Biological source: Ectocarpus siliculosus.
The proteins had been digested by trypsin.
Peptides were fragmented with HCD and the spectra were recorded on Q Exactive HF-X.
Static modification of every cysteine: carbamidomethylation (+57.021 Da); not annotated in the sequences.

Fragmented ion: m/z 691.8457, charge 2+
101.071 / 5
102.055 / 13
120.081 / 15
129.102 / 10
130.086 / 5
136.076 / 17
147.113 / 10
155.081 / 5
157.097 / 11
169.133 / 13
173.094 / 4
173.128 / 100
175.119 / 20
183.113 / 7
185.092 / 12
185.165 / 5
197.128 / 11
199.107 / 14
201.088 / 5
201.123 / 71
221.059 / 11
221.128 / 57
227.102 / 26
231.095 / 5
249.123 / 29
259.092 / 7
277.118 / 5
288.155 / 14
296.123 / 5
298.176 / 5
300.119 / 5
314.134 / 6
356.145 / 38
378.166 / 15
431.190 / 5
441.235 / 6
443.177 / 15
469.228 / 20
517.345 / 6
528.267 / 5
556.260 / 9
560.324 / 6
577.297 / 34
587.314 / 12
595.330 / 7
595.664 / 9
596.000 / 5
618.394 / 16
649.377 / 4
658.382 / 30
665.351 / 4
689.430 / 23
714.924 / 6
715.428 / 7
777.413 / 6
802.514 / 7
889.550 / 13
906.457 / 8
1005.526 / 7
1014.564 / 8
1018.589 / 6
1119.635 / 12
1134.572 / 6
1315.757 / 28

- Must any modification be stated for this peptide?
  Yes, it has deamidation on Q5.

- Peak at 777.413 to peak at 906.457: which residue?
  The two peaks differ by 129.044; this matches glutamine (Q) with deamidation, residue mass 129.043.

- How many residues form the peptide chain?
  12 residues.

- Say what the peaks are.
  102.055: Imm-E
120.081: Imm-F
129.102: y(1)-18
130.086: y(1)-17
147.113: y(1)
221.128: a(2)
249.123: b(2)
298.176: internal SLP
378.166: b(3)
431.190: internal PGFE
577.297: y(5)
777.413: y(7)
906.457: y(8)
1005.526: y(9)
1134.572: y(10)

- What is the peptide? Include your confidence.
  TFEVQ[+0.9840]SLPGFEK
Assignment confidence: 99%

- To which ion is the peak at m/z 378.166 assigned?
  m/z 378.166 represents b(3), namely the first 3 residues (TFE), charge 1+.

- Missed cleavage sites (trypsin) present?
  The peptide contains none.

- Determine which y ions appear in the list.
  y1, y5, y7, y8, y9 and y10.